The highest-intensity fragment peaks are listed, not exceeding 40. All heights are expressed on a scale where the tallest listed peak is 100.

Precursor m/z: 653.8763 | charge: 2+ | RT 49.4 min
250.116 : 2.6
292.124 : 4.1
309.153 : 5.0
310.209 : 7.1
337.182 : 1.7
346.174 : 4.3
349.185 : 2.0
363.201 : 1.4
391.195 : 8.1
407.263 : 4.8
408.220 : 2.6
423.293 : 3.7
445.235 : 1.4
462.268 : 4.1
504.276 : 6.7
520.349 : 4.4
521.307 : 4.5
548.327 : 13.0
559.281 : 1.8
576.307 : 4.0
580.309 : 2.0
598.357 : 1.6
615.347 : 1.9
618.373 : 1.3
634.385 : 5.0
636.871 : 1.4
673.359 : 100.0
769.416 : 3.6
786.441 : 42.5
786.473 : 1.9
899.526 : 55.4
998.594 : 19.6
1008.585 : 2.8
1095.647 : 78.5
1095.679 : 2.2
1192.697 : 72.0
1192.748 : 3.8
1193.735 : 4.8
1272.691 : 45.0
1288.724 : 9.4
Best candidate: NPPVIIPNSVTR - 0.99
Mods: none; Molecular formula: C58H99N17O17; Error: -1.9 ppm; Explained intensity: 84%; From protein: Complement component 5 (c5, A0A8C9XJE4); Protein positions: 285-296; Order not fixed by the main ion series: S9-R12
Matched peaks: 292.124 is b3-NH3 | 309.153 is b3 | 310.209 is int. PVI | 337.182 is y6 2+ | 391.195 is b4-NH3 | 407.263 is int. PPVI | 408.220 is b4 | 423.293 is int. PVII | 445.235 is y4-NH3 | 462.268 is y4 | 504.276 is b5-NH3 | 520.349 is int. PPVII | 521.307 is b5 | 548.327 is y10 2+ | 559.281 is y5-NH3 | 576.307 is y5 | 634.385 is b6 | 673.359 is y6 | 769.416 is y7-NH3 | 786.441 is y7 | 899.526 is y8 | 998.594 is y9 | 1095.647 is y10 | 1192.697 is y11

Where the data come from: Enzyme: trypsin. These spectra were measured on timsTOF Pro.